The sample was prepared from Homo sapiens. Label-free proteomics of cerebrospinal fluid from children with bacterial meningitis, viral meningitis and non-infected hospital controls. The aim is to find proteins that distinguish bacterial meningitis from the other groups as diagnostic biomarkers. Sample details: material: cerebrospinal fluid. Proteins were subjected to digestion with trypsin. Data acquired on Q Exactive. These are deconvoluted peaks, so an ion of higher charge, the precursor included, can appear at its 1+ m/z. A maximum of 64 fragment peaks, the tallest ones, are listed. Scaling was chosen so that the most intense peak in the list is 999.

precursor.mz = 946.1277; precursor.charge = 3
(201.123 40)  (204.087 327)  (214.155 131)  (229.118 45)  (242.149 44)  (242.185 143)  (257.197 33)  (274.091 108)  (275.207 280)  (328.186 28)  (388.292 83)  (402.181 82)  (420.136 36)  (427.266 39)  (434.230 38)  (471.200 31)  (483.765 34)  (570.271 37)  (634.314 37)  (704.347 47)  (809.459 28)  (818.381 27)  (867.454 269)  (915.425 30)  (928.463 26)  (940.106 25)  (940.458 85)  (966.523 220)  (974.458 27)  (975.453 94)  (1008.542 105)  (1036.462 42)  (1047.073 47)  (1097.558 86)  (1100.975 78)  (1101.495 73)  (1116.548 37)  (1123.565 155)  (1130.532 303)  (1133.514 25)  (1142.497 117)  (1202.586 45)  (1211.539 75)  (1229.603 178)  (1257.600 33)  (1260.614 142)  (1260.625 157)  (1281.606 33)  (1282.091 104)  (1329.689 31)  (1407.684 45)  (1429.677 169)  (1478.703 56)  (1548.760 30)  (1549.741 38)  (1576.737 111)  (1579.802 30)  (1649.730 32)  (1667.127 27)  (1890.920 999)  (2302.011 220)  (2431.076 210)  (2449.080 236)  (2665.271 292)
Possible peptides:
1) (ac)-LVRP(ox)EVDVMC(cam)TAFHDNEETFLKK, probability 90%
PTMs: acetylation on the N-terminus, oxidation on P4 and carbamidomethylation on C10; Error: +1.5 ppm; Share of listed intensity explained: 50%; Bonds covered: 14 of 22; Organism: Homo sapiens; Stretches of unproven order: L1-D7, N16-E17
Peaks accounted for: 275.21 (y2), 388.29 (y3), 1008.54 (y8), 1123.57 (y9), 1260.63 (y10), 1407.68 (y11), 704.35 (y11^2), 1478.70 (y12), 867.45 (b7), 434.23 (b7^2), 966.52 (b8), 483.77 (b8^2), 1097.56 (b9), 1257.60 (b10), 1429.68 (b12), 1576.74 (b13), 1036.46 (b17^2), 1100.98 (b18^2), 2302.01 (b19), 2449.08 (b20), 257.20 (y2-H2O), 1142.50 (b19-H2O^2), 2431.08 (b20-H2O), 1229.60 (a10), 1548.76 (a13), 940.11 (precursor-H2O^3), 940.46 (precursor-NH3^3), 201.12 (EV-CO internal), 229.12 (EV internal), 242.19 (LK internal), 471.20 (AFHD internal)